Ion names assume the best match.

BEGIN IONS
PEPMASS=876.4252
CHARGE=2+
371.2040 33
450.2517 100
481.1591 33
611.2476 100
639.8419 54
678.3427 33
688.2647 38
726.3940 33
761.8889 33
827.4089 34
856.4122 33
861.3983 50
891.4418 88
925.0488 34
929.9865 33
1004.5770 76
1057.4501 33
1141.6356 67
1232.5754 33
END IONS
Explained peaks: {"450.2517": "y3+", "639.8419": "y10++", "611.2476": "b6+", "861.3983": "b8+", "1057.4501": "b10-NH3+"}
Shortlist:
  DDSGVHHLNVLDFQR [90%]
Modified residues: none; Molecular formula: C75H114N24O25; Calculated monoisotopic mass: 1750.8387 Da; Error: -1.6 ppm; Matched intensity: 36%; Cleavages seen: 4 of 14; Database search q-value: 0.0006; Protein match: 1,4-dihydroxy-2-naphthoyl-CoA synthase (menB, P0ABU0); Residues: 99-113; Neutral mass: 1750.836 Da; Order taken from the database: D1-V5, H7-L8, N9-D12, F13-R15

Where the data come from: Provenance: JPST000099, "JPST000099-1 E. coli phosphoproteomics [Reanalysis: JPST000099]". Taxon: Escherichia coli. Conditions of this sample: extract: phosphopeptide enrichment. The digestion used trypsin. Data acquired on TripleTOF 5600.